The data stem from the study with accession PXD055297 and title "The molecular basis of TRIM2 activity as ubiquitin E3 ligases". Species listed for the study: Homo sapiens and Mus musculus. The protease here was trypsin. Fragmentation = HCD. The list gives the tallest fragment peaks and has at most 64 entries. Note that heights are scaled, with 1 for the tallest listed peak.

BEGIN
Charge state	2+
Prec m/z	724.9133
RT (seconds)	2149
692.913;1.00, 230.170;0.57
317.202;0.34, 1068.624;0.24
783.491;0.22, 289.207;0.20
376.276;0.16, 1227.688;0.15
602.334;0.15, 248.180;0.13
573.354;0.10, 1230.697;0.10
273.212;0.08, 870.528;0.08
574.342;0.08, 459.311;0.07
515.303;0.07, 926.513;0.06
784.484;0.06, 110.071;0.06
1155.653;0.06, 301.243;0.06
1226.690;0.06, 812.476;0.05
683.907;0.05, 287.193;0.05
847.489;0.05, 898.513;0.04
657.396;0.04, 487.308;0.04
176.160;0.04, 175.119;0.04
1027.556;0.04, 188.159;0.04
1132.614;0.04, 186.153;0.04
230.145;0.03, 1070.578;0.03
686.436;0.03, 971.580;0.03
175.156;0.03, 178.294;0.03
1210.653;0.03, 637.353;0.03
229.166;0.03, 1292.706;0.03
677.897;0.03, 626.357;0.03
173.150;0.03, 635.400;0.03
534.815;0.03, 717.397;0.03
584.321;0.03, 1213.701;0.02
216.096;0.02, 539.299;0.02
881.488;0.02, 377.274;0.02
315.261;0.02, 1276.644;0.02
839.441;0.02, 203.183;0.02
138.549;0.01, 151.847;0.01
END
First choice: [TMT6plex]-SPTSPLNM[Oxidation]K[TMT6plex]
Assignment confidence: secure, 99%
Could also be: none found
Modified residues: a TMT 6/10/11-plex tag on the N-terminus, oxidation on M8 and a TMT 6/10/11-plex tag on K9; Theoretical neutral mass: 1447.8110 Da; Precursor mass error: +0.7 ppm; Bonds covered: 6 of 8; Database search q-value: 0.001
Peak annotations: intact tag = 230.17, a1 = 289.21, b1 = 317.20, y1 = 376.28, y2-64 = 459.31, a3 = 487.31, b3 = 515.30, y3-64 = 573.35, a4 = 574.34, b4-18 = 584.32, b4 = 602.33, y3 = 637.35, y4-64 = 686.44, parent-64^2 = 692.91, y5-64 = 783.49, b6 = 812.48, y5 = 847.49, y6-64 = 870.53, a7 = 898.51, b7 = 926.51, y8-64 = 1068.62, y8 = 1132.61